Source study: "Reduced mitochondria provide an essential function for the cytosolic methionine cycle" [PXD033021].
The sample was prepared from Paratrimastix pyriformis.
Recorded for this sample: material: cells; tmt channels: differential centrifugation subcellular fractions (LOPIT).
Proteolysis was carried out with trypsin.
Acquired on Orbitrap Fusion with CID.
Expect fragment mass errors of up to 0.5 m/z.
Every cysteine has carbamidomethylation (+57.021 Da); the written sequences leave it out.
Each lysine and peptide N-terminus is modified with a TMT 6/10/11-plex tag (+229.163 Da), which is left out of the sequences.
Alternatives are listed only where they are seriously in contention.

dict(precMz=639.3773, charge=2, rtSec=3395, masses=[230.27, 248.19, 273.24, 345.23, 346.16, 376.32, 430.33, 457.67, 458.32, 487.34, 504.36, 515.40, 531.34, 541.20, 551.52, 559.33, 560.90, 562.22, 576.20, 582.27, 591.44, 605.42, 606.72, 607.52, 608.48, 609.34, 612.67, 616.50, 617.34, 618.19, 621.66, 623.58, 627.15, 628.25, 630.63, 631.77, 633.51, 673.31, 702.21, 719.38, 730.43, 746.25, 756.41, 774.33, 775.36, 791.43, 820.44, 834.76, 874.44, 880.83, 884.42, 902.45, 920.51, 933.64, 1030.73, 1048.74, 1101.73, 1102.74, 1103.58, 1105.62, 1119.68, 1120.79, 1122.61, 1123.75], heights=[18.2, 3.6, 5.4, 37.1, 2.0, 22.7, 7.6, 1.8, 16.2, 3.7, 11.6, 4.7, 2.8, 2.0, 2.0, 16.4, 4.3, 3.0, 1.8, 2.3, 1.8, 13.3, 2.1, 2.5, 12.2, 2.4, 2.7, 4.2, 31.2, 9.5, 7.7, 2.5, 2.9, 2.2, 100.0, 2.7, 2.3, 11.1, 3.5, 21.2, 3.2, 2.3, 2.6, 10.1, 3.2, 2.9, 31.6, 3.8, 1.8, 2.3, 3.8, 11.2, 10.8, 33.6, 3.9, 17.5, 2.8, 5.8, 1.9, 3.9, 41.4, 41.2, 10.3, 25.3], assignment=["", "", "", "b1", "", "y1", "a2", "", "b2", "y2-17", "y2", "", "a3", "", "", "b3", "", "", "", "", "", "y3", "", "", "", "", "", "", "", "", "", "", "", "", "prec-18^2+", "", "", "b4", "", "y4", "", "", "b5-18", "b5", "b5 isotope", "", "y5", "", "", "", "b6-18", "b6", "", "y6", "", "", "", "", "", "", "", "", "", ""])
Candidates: {"DLTNTQK": "almost certain, 99%"}
Modified residues: only the fixed ones | Formula: C49[13C]8H98N12[15N]2O18 | Mass error: +0.6 ppm | Organism: Paratrimastix pyriformis